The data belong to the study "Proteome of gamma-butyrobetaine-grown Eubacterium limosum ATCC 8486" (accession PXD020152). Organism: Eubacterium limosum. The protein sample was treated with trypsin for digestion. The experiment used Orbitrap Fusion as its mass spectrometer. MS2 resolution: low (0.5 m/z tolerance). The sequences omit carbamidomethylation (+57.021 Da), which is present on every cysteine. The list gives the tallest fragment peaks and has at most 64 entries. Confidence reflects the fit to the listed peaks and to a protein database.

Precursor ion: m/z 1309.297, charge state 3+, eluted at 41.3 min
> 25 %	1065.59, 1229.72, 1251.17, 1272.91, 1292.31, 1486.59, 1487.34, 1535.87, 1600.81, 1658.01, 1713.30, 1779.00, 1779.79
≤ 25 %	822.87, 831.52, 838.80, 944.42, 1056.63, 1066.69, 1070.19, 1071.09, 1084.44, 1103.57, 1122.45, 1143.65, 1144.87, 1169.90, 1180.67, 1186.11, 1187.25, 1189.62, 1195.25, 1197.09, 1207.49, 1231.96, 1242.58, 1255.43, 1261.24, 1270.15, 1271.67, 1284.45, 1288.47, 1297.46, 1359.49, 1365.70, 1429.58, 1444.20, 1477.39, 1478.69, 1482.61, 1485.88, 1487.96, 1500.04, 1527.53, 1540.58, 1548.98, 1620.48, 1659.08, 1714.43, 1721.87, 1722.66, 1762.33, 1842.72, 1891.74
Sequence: IQEIQDEVNQDIEELNEELEALQKEDGEAVADAAK - 0.90
Modifications: none
Formula: C164H265N43O68
Matched intensity: 30%
Cleavages seen: 13 of 34
Precursor neutral mass: 3924.869 Da
Stretches of unproven order: I1-Q2, E3-I4, D6-E7, Q10-I12, N16-E17, E18-L19, E20-D26, G27-A31, D32-K35
Peaks accounted for: y9 = 831.52, y16^2 = 822.87, y18^2 = 944.42, y20^2 = 1065.59, y21^2 = 1122.45, y23^2 = 1251.17, y26^2 = 1429.58, y27^2 = 1486.59, y28^2 = 1535.87, y30^2 = 1658.01, y31^2 = 1721.87, y33^2 = 1842.72, b31^2 = 1762.33, b20-H2O^2 = 1197.09